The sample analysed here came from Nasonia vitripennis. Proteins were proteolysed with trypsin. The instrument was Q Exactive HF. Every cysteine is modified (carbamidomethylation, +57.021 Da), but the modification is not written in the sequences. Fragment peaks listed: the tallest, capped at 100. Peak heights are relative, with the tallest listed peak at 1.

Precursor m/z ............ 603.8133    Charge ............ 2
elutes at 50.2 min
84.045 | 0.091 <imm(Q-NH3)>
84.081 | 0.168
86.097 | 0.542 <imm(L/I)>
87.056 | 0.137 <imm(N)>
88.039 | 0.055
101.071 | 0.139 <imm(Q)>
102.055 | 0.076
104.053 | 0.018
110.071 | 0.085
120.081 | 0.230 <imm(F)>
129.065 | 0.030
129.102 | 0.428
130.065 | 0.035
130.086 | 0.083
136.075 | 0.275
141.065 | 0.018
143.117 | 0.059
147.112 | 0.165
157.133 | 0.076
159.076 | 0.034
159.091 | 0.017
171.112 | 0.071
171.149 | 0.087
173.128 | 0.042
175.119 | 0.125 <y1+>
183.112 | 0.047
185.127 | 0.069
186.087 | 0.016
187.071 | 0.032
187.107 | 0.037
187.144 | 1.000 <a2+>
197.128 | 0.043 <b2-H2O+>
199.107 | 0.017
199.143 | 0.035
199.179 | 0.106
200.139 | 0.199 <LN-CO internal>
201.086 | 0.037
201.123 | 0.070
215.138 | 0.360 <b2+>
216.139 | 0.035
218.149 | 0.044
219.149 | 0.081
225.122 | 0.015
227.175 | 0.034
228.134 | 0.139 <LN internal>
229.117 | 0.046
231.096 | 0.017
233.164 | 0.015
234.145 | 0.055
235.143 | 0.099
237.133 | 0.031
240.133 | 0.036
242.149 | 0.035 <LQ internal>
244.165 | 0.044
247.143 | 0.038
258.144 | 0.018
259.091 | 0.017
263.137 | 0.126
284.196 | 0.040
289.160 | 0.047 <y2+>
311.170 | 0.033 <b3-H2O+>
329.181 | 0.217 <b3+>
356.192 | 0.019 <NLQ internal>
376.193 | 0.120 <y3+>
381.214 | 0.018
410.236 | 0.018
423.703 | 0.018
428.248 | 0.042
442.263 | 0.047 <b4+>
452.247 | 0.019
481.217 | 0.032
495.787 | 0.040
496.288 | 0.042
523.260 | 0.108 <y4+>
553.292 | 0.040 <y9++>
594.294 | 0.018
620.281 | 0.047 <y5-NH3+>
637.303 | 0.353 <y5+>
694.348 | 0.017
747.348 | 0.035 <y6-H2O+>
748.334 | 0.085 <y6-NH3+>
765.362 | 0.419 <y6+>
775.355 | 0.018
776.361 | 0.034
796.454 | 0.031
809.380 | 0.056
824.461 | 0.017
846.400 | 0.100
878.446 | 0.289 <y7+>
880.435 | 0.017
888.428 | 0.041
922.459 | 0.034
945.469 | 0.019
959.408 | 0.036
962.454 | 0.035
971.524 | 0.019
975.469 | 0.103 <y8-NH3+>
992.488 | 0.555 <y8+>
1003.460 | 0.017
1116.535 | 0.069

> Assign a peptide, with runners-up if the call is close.
TLNLQNFSNR [0.99]